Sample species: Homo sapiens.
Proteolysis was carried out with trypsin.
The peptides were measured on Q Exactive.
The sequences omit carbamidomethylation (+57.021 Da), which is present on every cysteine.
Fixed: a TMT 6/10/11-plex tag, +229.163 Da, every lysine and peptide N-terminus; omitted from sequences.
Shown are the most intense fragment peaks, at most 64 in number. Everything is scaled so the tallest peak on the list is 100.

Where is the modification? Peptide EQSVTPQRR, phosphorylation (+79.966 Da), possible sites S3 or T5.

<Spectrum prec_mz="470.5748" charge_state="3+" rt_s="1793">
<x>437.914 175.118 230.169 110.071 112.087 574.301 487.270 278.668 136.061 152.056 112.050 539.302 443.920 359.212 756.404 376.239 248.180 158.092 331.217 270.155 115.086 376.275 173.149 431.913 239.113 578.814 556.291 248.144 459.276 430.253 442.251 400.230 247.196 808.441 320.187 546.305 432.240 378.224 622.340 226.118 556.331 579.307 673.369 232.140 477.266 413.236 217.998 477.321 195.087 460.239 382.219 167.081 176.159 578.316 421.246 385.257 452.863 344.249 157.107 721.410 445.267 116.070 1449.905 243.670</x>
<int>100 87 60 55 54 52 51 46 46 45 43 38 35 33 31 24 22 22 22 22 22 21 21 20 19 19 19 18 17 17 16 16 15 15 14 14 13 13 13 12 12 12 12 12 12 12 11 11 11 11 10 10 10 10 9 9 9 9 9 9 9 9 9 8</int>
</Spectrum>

T5 bears the modification, and the peptide is EQSVT(ph)PQRR. Compatible with b3 at 574.301 and b4 at 673.369: T5. Not compatible: S3.

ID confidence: 0.99
Annotated peaks:
| m/z | ion |
|---|---|
| 112.087 | imm. R-NH3 |
| 157.107 | y1-H2O |
| 158.092 | y1-NH3 |
| 175.118 | y1 |
| 226.118 | int(PQ) |
| 230.169 | tag ion |
| 270.155 | y4-NH3^2 |
| 278.668 | y4^2 |
| 320.187 | y5-H3PO4^2 |
| 331.217 | y2 |
| 359.212 | b1 |
| 382.219 | int(PQR) |
| 413.236 | y7-H3PO4^2 |
| 437.914 | parent-H3PO4^3 |
| 442.251 | y3-NH3 |
| 459.276 | y3 |
| 477.266 | y8-H3PO4^2 |
| 487.270 | b2 |
| 539.302 | y4-NH3 |
| 546.305 | a3 |
| 556.291 | b3-H2O |
| 556.331 | y4 |
| 574.301 | b3 |
| 673.369 | b4 |
| 756.404 | b5-H3PO4 |